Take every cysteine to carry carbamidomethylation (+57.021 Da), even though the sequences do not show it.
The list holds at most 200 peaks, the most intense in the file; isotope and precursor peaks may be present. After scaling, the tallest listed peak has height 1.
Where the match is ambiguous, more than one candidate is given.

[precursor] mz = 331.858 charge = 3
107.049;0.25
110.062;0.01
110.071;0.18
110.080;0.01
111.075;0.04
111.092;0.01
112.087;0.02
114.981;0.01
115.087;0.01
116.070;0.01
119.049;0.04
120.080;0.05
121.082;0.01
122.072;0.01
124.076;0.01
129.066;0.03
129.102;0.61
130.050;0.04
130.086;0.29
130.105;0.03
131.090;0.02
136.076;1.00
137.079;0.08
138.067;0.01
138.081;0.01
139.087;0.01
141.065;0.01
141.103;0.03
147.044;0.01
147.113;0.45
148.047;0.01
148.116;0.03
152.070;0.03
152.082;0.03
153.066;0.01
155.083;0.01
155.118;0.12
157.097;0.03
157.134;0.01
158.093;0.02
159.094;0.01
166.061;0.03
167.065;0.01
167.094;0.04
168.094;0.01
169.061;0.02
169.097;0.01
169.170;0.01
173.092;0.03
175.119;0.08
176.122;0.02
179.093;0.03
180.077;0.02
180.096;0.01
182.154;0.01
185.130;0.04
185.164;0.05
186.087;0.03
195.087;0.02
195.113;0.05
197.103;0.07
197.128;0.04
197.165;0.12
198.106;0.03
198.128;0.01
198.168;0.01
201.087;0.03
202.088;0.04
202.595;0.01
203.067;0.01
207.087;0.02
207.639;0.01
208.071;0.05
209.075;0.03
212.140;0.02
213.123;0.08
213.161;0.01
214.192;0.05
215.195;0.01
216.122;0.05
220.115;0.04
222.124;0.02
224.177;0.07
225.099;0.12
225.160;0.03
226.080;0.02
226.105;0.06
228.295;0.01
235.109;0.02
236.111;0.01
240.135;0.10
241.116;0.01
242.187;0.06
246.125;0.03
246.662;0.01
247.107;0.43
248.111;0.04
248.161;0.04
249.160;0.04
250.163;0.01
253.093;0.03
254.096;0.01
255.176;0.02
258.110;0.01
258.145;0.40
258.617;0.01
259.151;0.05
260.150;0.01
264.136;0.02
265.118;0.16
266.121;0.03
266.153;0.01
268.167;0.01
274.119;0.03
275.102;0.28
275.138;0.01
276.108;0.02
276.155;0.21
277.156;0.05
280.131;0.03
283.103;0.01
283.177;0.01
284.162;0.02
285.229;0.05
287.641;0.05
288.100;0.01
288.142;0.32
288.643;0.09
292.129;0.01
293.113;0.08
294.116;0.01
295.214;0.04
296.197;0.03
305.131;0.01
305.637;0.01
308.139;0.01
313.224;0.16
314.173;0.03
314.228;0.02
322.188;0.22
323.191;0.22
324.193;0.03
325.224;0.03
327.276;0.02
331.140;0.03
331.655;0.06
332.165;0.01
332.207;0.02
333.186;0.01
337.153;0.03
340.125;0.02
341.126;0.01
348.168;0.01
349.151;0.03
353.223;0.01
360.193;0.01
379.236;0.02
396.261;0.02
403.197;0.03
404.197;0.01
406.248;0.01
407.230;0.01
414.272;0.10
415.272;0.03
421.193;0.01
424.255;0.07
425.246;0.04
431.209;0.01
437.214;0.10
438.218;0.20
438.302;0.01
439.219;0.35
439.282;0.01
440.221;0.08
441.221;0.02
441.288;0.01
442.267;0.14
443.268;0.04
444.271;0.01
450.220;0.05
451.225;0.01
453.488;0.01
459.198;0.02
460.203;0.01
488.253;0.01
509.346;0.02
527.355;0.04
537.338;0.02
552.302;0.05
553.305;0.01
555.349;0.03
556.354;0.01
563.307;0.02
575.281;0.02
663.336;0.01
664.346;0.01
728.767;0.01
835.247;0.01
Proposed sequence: KIAELYEK - firm, 99%
PTMs: none
Formula: C46H76N10O14
Monoisotopic mass: 992.5542 Da
Cleavages seen: 6 of 7
Neutral mass: 992.552 Da
Order not fixed by the main ion series: K1-I2
Interpreted peaks: 147.113 [y1]; 276.155 [y2]; 439.219 [y3]; 220.115 [y3(2+)]; 552.302 [y4]; 242.187 [b2]; 313.224 [b3]; 442.267 [b4]; 555.349 [b5]; 129.102 [y1-H2O]; 130.086 [y1-NH3]; 258.145 [y2-H2O]; 663.336 [y5-H2O]; 224.177 [b2-H2O]; 225.160 [b2-NH3]; 295.214 [b3-H2O]; 296.197 [b3-NH3]; 424.255 [b4-H2O]; 213.123 [b4-NH3(2+)]; 537.338 [b5-H2O]; 214.192 [a2]; 285.229 [a3]; 414.272 [a4]; 527.355 [a5]; 157.134 [int IA-CO]; 173.092 [int AE-CO]; 185.130 [int IA]; 201.087 [int AE]; 249.160 [int LY-CO]; 265.118 [int YE-CO]; 275.102 [int YE-H2O]; 277.156 [int LY]; 293.113 [int YE]; 314.173 [int IAE]; 136.076 [immonium Y]; 130.105 [y1-H2O+i]; 131.090 [y1-NH3+i]; 137.079 [immonium Y+i]; 138.081 [immonium Y+2i]; 148.116 [y1+i]; 215.195 [a2+i]; 250.163 [int LY-CO+i]; 259.151 [y2-H2O+i]; 266.121 [int YE-CO+i]; 276.108 [int YE-H2O+i]; 294.116 [int YE+i]; 314.228 [b3+i]; 415.272 [a4+i]; 440.221 [y3+i]; 441.221 [y3+2i]; 443.268 [b4+i]; 444.271 [b4+2i]; 553.305 [y4+i]; 556.354 [b5+i]

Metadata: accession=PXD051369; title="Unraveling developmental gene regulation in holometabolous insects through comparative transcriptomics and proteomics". The sample under study is from Bombyx mori. Recorded for this sample: material: whole animal; time: egg, freshly laid (white); stage: egg. For digestion, trypsin was used. Spectra from Orbitrap Exploris 480, fragmentation method HCD.